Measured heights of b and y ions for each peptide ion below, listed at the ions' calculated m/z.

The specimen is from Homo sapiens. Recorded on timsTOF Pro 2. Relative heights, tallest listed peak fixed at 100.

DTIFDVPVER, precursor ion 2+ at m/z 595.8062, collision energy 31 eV
(217.082, 21) [b2]
(330.166, 14) [b3]
(477.234, 4) [b4]
(500.283, 69) [y4]
(592.261, 10) [b5]
(599.351, 28) [y5]
(691.330, 5) [b6]
(714.378, 70) [y6]
(861.446, 100) [y7]
(887.451, 5) [b8]
(974.531, 16) [y8]

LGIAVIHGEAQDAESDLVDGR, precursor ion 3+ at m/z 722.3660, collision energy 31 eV
(232.140, 30) [y2]
(280.164, 56) [y5^2+]
(284.197, 25) [b3]
(347.167, 52) [y3]
(355.234, 5) [b4]
(446.236, 54) [y4]
(454.302, 28) [b5]
(481.233, 32) [y9^2+]
(545.306, 43) [b11^2+]
(559.320, 63) [y5]
(567.386, 27) [b6]
(602.776, 30) [y11^2+]
(602.820, 24) [b12^2+]
(638.294, 61) [y12^2+]
(638.338, 54) [b13^2+]
(674.347, 28) [y6]
(702.859, 45) [b14^2+]
(704.445, 42) [b7]
(746.376, 51) [b15^2+]
(761.379, 100) [y7]
(799.856, 27) [y15^2+]
(803.889, 34) [b16^2+]
(860.431, 18) [b17^2+]
(890.421, 89) [y8]
(890.509, 12) [b9]
(905.932, 24) [y17^2+]
(909.965, 19) [b18^2+]
(941.451, 56) [y18^2+]
(961.458, 23) [y9]
(961.547, 39) [b10]
(967.479, 33) [b19^2+]
(997.993, 25) [y19^2+]
(1026.503, 6) [y20^2+]
(1076.485, 21) [y10]
(1089.605, 13) [b11]
(1204.544, 18) [y11]
(1204.632, 22) [b12]

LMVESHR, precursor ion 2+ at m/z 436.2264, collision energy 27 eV
(245.132, 5) [b2]
(312.178, 2) [y2]
(344.200, 2) [b3]
(399.210, 20) [y3]
(473.243, 1) [b4]
(528.253, 43) [y4]
(560.275, 2) [b5]
(627.321, 100) [y5]
(758.361, 44) [y6]

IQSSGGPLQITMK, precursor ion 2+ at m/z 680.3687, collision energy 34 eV
(242.150, 100) [b2]
(329.182, 26) [b3]
(379.201, 21) [y3]
(473.235, 20) [b5]
(492.285, 55) [y4]
(530.257, 21) [b6]
(620.344, 30) [y5]
(627.310, 13) [b7]
(740.394, 18) [b8]
(830.480, 29) [y7]
(868.452, 15) [b9]
(887.502, 43) [y8]
(944.523, 44) [y9]
(981.536, 23) [b10]
(1031.555, 32) [y10]
(1082.584, 16) [b11]
(1118.587, 93) [y11]
(1213.625, 4) [b12]
(1246.646, 17) [y12]

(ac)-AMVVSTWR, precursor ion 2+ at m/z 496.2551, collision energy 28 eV
(245.095, 13) [b2]
(344.164, 12) [b3]
(443.232, 7) [b4]
(462.246, 4) [y3]
(549.278, 32) [y4]
(631.312, 5) [b6]
(648.346, 100) [y5]
(747.415, 54) [y6]
(817.391, 5) [b7]
(878.455, 6) [y7]

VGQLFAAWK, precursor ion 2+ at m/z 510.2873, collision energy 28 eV
(285.156, 69) [b3]
(333.192, 70) [y2]
(404.229, 83) [y3]
(475.266, 89) [y4]
(545.308, 29) [b5]
(616.345, 29) [b6]
(622.335, 56) [y5]
(735.419, 88) [y6]
(863.477, 59) [y7]
(920.499, 100) [y8]